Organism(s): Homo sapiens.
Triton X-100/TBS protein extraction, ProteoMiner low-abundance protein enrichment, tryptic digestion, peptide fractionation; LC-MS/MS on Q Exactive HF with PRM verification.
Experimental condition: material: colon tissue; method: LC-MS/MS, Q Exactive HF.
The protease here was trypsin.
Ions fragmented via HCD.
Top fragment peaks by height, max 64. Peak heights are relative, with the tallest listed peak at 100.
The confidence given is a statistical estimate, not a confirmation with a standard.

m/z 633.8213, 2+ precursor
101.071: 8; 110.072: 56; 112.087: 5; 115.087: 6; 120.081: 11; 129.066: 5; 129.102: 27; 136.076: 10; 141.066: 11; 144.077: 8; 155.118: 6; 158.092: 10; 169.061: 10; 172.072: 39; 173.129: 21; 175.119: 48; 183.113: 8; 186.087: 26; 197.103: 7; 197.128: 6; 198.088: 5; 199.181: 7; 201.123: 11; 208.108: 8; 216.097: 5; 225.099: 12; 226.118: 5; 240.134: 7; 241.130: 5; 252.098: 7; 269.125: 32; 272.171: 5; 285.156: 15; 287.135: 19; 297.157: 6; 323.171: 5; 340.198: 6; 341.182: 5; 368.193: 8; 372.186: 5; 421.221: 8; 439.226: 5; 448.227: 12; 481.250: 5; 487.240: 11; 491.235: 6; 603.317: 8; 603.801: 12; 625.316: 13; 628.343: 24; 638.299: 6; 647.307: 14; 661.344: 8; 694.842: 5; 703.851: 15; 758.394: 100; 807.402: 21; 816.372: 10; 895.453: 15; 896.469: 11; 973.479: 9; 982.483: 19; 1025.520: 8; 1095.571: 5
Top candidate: (+43.01)-QLSHPANFGPR (prob. 99%)
Modified residues: carbamylation on the N-terminus; Calculated monoisotopic mass: 1265.6265 Da; Error: +1.2 ppm; Share of listed intensity explained: 54%; Bonds covered: 7 of 10; Source protein: Small ribosomal subunit protein mS25 (MRPS25, P82663); Precursor neutral mass: 1265.628 Da; Residues the ladder does not order: A6-G9
What each peak is:
- y7, 758.394
- H immonium, 110.072
- y1, 175.119
- b1, 172.072
- internal AN, 186.087
- internal LS-CO, 173.129
- y9, 982.483
- y8, 895.453
- b2, 285.156
- internal SH, 225.099
- y8^2, 448.227
- internal LS, 201.123
- F immonium, 120.081
- y1-NH3, 158.092
- a1, 144.077
- Q immonium, 101.071
- internal LS-H2O, 183.113
- y6, 661.344
- internal SH-CO, 197.103
- b4-H2O, 491.235
- y10, 1095.571
- R-NH3 immonium, 112.087
- b3, 372.186
- y2, 272.171